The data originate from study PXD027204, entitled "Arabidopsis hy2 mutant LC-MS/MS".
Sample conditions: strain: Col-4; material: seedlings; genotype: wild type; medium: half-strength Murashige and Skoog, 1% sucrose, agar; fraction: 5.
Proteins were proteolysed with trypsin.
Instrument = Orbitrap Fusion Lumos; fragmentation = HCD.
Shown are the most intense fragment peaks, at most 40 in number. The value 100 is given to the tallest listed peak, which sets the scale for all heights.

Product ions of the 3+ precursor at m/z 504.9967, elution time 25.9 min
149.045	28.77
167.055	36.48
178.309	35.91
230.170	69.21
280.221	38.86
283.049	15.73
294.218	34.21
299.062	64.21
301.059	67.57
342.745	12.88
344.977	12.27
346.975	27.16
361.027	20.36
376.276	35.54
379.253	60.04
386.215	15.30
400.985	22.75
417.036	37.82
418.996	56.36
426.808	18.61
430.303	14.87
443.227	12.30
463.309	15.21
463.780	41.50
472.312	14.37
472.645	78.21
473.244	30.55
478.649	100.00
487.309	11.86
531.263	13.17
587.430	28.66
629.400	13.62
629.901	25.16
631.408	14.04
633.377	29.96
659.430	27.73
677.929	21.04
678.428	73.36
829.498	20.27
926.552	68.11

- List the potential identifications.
  #1 (+229.16)-K(+229.16)PPVQEK(+229.16) - 95%

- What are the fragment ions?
  230.170 [intact tag], 294.218 [b1^2], 342.745 [b2^2], 376.276 [y1], 463.780 [y6^2], 487.309 [y2-H2O], 587.430 [b1], 633.377 [y3], 829.498 [y5], 926.552 [y6]

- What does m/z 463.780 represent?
  m/z 463.780 is labelled y6^2, which refers to the last 6 residues (PPVQEK), charge 2+.

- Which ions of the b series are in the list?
  b1 and b2.